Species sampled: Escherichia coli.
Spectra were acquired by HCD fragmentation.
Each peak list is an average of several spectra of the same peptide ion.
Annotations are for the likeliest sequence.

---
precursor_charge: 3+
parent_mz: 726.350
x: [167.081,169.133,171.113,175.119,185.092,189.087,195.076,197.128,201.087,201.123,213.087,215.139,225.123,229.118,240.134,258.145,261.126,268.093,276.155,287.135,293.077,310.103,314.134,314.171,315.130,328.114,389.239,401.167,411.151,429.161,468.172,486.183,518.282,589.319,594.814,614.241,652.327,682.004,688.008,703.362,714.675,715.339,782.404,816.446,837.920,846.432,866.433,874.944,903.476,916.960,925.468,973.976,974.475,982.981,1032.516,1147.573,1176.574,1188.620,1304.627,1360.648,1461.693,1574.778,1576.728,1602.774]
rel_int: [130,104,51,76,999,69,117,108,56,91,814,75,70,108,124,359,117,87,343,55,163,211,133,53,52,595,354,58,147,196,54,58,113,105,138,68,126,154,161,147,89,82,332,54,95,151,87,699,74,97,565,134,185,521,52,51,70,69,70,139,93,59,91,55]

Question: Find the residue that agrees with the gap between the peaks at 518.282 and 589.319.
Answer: The distance between the peaks is 71.037, which fits the residue mass of alanine (A), 71.037.

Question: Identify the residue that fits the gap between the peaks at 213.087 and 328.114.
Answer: The residue mass of aspartate (D) is 115.027, which matches the gap of 115.027.

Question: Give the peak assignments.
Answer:
| m/z | ion |
|---|---|
| 185.092 | a2 |
| 213.087 | b2 |
| 874.944 | y15++ |
| 328.114 | b3 |
| 925.468 | y16++ |
| 982.981 | y17++ |
| 258.145 | y2-H2O |
| 389.239 | y3 |
| 276.155 | y2 |
| 782.404 | y13++ |
| 310.103 | b3-H2O |
| 429.161 | b4 |
| 974.475 | y17-NH3++ |
| 688.008 | y18+++ |
| 846.432 | y14++ |
| 411.151 | b4-H2O |
| 703.362 | y6 |
| 594.814 | y10++ |
| 973.976 | y17-H2O++ |
| 314.134 | internal PDT |
| 652.327 | y11++ |
| 195.076 | b2-H2O |
| 518.282 | y4 |
| 589.319 | y5 |
| 916.960 | y16-NH3++ |
| 837.920 | y14-NH3++ |
| 201.123 | internal SL |
| 866.433 | y15-NH3++ |
| 903.476 | y8 |
| 1188.620 | y10 |
| 614.241 | b6 |
| 486.183 | b5 |
| 401.167 | a4 |
| 201.087 | internal AE |
| 287.135 | internal TGQ |
| 816.446 | y7 |
| 468.172 | b5-H2O |
| 314.171 | internal AEL |
| 315.130 | internal NAE |
| 1032.516 | y9 |

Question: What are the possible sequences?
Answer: DPDTGQLFDRESLNAELEK (confidence 0.99)